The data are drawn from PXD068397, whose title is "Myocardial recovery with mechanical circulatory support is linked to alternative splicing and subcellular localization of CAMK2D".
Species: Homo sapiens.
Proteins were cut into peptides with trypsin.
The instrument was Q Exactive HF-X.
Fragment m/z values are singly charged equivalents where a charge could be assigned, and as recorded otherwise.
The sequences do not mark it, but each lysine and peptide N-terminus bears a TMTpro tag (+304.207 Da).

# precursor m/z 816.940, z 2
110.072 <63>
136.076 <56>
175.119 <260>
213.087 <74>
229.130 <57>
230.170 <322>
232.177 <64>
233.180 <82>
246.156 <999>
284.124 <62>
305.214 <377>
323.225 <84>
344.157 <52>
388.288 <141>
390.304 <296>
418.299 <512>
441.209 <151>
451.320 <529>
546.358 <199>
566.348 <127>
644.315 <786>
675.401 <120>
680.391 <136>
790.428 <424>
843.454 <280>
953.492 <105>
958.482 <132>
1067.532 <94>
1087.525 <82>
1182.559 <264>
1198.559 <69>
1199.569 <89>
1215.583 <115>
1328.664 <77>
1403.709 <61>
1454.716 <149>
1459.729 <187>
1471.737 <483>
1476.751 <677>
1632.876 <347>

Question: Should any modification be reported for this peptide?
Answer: No, none to report.

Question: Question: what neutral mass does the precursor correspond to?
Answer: 1631.865 Da, which is the difference m/z − 1.00728 multiplied by 2.

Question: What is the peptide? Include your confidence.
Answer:
#1 IQEDYNDK, probability 0.99

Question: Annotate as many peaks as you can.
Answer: {"136.076": "imm Y", "305.214": "cleaved tag", "390.304": "a1", "418.299": "b1", "451.320": "y1", "546.358": "b2", "566.348": "y2", "675.401": "b3", "680.391": "y3", "790.428": "b4", "843.454": "y4", "953.492": "b5", "958.482": "y5", "1067.532": "b6", "1087.525": "y6", "1182.559": "b7", "1198.559": "y7-NH3", "1199.569": "y7-NH3 13C", "1215.583": "y7", "1632.876": "p"}